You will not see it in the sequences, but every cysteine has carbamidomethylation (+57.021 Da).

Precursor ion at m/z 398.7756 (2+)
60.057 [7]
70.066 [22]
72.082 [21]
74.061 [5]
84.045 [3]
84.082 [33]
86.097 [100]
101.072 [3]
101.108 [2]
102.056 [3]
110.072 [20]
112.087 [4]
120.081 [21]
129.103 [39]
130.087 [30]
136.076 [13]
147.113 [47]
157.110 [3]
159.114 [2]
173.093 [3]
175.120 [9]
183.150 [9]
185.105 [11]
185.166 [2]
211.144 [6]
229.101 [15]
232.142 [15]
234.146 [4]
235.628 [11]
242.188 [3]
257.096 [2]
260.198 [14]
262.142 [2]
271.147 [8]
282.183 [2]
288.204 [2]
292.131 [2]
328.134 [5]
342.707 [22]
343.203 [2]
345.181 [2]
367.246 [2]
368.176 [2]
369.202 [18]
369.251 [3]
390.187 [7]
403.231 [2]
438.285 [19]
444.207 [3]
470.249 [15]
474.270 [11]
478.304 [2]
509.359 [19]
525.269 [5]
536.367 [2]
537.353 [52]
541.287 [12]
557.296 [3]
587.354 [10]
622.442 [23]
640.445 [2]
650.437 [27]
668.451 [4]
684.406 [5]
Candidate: RPLAVLK
Certainty: fairly high, 85%
Close rivals: RPIAVIK, very low, 15%
I/L variants: identical fragment masses.
PTMs: none; Molecular formula: C37H69N11O8; Monoisotopic mass: 795.5331 Da; Precursor error: +4.5 ppm; Intensity explained: 61%; Bonds covered: 5 of 6; Order not fixed by the main ion series: P2-L3
Fragment matches, assuming the first: imm P at 70.066, imm V at 72.082, imm K-NH3 at 84.082, imm L/I at 86.097, imm K at 101.108, imm R-NH3 at 112.087, y1-H2O at 129.103, y1-NH3 at 130.087, y1 at 147.113, internal-PL-CO at 183.150, internal-PL at 211.144, y2-H2O at 242.188, y2 at 260.198, internal-PLA at 282.183, b3 at 367.246, b4 at 438.285, a5 at 509.359, b5 at 537.353, a6 at 622.442, y6 at 640.445, b6 at 650.437

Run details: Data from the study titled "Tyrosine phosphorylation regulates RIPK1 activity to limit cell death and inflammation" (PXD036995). The specimen is from Homo sapiens. Sample conditions: strain: HEK293T; material: cells; genotype: overexpression of Flag-tagged human RIPK1; treatment: anti-Flag pull-down of Flag-RIPK1; extract: anti-Flag immunoprecipitate, in-gel tryptic digest. Protein cleavage by trypsin. Instrument: Orbitrap Fusion, HCD.